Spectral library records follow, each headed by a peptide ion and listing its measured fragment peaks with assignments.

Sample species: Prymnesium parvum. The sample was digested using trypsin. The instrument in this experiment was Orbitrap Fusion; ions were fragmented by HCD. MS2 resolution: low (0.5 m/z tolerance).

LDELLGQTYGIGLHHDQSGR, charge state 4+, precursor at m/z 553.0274
143.21	18	?
159.17	24	?
171.16	20	?
173.23	22	?
175.22	20	y1
183.10	25	?
185.17	17	?
186.11	19	?
187.14	20	?
197.14	14	?
199.19	38	?
200.05	15	?
201.16	65	a2
215.14	31	?
227.08	17	?
228.15	23	?
229.18	73	b2
233.10	19	?
237.17	29	?
243.18	30	?
244.14	21	?
245.11	73	?
246.11	15	?
261.13	17	?
358.16	89	b3
390.18	14	?
418.34	14	?
418.74	31	y7^2
426.25	16	?
447.22	29	y4
471.25	57	b4
475.16	15	?
489.31	25	?
490.22	30	?
503.31	22	?
503.78	57	y9^2
504.38	14	?
546.24	14	?
560.34	25	y10^2
562.31	34	y5
584.36	20	b5
588.84	100	y11^2
589.40	18	?
602.40	37	b11^2
603.25	44	?
641.35	17	b6
650.34	27	?
670.29	38	y12^2
670.69	26	?
685.28	14	?
699.35	66	y6
715.50	22	?
720.72	31	y13^2
721.18	15	?
804.46	32	?
805.10	22	?
813.42	19	y15^2
832.48	21	?
836.49	37	y7
837.38	14	y7+i
844.50	21	?
849.46	20	?
870.40	23	b8 or y16^2
1006.49	22	y9
Certainty: 99%

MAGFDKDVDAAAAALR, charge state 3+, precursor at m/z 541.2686
129.10	28	?
130.07	36	?
143.12	14	?
158.11	8	y1-NH3
159.12	6	?
175.14	99	y1
177.19	9	?
187.07	8	?
203.11	35	b2
205.09	6	?
214.16	7	?
215.07	4	?
226.18	13	?
244.16	16	?
258.16	4	?
260.11	10	b3
271.23	9	y2-NH3
285.16	4	?
288.25	8	y2
320.14	5	?
342.21	7	y3-NH3
359.24	38	y3
379.20	6	?
391.18	7	?
413.22	5	y4-NH3
418.76	5	?
430.32	84	y4
448.22	6	?
458.26	5	?
490.19	5	b9^2
501.38	100	y5
519.31	5	?
522.25	4	b5
525.77	6	b10^2
545.28	5	?
550.79	5	y11^2
563.27	12	?
572.39	62	y6
573.25	6	y6+i
608.41	7	y12^2
616.31	6	?
634.33	12	?
643.40	42	y7
644.31	6	y7+i
662.34	9	?
710.44	19	y14^2
715.40	4	b15-H2O^2
733.44	6	?
745.89	24	y15^2
758.43	49	y8
759.29	4	y8+i
765.33	10	b7
777.37	13	?
836.31	4	?
848.43	20	?
857.52	26	y9
864.39	6	b8
919.48	12	?
972.54	41	y10
979.46	17	b9
1050.45	12	b10
1100.68	5	y11
1121.50	4	b11
1215.63	5	y12
Certainty: 99%